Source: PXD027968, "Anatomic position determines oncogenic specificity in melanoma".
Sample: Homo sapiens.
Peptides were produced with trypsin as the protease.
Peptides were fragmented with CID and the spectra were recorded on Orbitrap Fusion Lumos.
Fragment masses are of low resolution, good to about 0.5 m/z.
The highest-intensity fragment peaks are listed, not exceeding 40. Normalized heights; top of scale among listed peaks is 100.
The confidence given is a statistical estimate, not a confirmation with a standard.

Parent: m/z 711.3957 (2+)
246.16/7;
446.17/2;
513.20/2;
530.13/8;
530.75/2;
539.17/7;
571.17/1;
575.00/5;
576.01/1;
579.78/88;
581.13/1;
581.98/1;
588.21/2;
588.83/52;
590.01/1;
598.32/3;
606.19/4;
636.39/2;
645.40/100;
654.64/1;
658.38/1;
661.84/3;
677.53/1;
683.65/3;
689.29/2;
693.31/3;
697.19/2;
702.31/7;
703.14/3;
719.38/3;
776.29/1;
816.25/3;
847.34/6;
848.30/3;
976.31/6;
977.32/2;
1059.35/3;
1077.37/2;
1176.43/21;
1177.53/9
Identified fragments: 246.16 = y2 +LN; 446.17 = y4 +TV; 575.00 = y5 +E; 816.25 = y8 +LGA; 606.19 = b3 +[TMT6plex]-YNV; 719.38 = b4 +L; 776.29 = b5 +G; 847.34 = b6 +A; 976.31 = b7 +E; 1077.37 = b8 +T; 1176.43 = b9 +V; 588.21 = b3-H2O; 1059.35 = b8-H2O; 576.01 = y5 M+1; 848.30 = b6 M+1; 977.32 = b7 M+1; 1177.53 = b9 M+1
Ranking:
1. [TMT6plex]-YNVLGAETVLN, probability 0.99
Explained intensity: 22%
Cleavage: one end was not made by the enzyme